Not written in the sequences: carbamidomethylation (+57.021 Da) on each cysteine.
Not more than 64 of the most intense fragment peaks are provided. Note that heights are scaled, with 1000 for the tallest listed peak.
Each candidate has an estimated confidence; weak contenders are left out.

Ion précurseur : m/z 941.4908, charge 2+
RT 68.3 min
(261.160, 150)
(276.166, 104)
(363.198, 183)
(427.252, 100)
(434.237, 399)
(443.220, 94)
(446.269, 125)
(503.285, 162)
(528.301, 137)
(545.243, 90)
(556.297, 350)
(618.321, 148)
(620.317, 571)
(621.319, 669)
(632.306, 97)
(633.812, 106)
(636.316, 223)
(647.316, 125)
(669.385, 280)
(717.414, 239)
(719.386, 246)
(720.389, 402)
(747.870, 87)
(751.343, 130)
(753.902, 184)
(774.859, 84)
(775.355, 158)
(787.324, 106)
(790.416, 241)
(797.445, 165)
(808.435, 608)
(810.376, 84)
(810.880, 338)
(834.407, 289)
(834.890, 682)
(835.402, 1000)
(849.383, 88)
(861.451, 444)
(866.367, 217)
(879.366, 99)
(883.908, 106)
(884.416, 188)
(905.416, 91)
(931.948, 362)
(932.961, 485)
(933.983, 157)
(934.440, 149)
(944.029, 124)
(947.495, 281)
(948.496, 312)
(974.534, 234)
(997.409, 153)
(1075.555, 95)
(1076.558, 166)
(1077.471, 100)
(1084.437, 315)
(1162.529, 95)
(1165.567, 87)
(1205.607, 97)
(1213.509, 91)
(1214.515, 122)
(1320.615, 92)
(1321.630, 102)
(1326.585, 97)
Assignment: LFDRDNSGFITINELK (fairly confident)
Mods: none | Calculated monoisotopic mass: 1880.9632 Da | Protein match: EF-hand domain-containing protein (EDS130_LOCUS18684, A0A813PQV8) | Location: 91-106 | Residues whose order the peaks leave open: L1-F2, R4-D5, N6-G8, F9-I10, N13-K16
Peaks accounted for: 261.160 [b2] | 503.285 [y4] | 633.812 [b11^2] | 647.316 [b5] | 717.414 [y6] | 753.902 [y13^2] | 905.416 [b8] | 1165.567 [b10]

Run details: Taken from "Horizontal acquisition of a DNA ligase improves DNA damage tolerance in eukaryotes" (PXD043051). The sample was taken from Adineta vaga. Sample conditions: material: whole animal soluble protein extract. The protease here was trypsin. The data come from timsTOF Pro.